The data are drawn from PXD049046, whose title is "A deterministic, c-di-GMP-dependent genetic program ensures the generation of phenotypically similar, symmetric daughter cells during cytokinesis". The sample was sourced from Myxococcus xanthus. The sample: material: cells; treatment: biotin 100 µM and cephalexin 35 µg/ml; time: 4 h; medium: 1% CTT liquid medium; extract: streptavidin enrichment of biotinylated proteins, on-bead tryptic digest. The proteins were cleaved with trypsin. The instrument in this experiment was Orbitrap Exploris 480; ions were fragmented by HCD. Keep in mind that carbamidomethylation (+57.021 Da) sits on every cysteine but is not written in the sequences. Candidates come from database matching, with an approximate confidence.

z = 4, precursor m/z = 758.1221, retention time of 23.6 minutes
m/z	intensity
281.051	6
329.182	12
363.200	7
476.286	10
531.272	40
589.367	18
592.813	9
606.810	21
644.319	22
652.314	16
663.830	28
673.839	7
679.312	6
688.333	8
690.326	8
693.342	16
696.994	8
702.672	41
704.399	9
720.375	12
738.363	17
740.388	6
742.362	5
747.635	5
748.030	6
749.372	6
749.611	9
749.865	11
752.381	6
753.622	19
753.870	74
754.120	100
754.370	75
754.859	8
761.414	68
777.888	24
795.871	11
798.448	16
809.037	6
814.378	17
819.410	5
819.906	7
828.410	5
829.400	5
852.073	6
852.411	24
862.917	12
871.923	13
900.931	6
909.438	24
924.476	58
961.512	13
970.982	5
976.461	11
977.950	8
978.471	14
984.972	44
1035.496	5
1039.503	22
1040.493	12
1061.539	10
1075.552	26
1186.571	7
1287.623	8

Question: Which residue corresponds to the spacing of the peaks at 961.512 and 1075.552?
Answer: Spacing 114.040 -> asparagine (N), residue mass 114.043.

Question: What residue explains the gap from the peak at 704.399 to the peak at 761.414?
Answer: Subtraction gives 57.015, which matches the residue mass of glycine (G) (57.021).

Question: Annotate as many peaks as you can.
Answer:
363.200	y3 +STR
476.286	y4 +I
589.367	y5 +I
704.399	y6 +D
761.414	y7 +G
924.476	y8 +Y
1061.539	y9 +H
531.272	y9^2
1287.623	y11 +PE
644.319	y11^2
738.363	y13^2 +TS
795.871	y14^2 +D
852.411	y15^2 +L
909.438	y16^2 +N
652.314	y17^3 +H
690.326	y18^3 +N
798.448	b8
961.512	b9 +Y
1075.552	b10 +N
606.810	b11^2 +H
663.830	b12^2 +N
720.375	b13^2 +L
777.888	b14^2 +D
828.410	b15^2 +T
871.923	b16^2 +S
984.972	b18^2 +PE
702.672	b19^3 +H
814.378	b22^3 +YGD
852.073	b23^3 +I
900.931	y16-NH3^2
819.410	b15-H2O^2
819.906	b15-NH3^2
862.917	b16-H2O^2
976.461	b18-NH3^2
753.622	precursor-H2O^4
753.870	precursor-NH3^4
329.182	internal AGLS
754.120	precursor-NH3^4+i
754.370	precursor-NH3^4+2i

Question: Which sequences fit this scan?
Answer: LREAGLSAYNHNLDTSPEHYGDIISTR
Reliability: firm

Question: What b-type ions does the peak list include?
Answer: b8, b9, b10, b11, b12, b13, b14, b15, b16, b18, b19, b22 and b23.

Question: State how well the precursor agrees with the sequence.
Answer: Calc. m/z 758.1232, error -1.5 ppm.

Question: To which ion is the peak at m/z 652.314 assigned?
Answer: m/z 652.314 is due to y17^3, that is, the last 17 residues (HNLDTSPEHYGDIISTR), charge 3+.

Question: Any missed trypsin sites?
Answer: 1, after R2.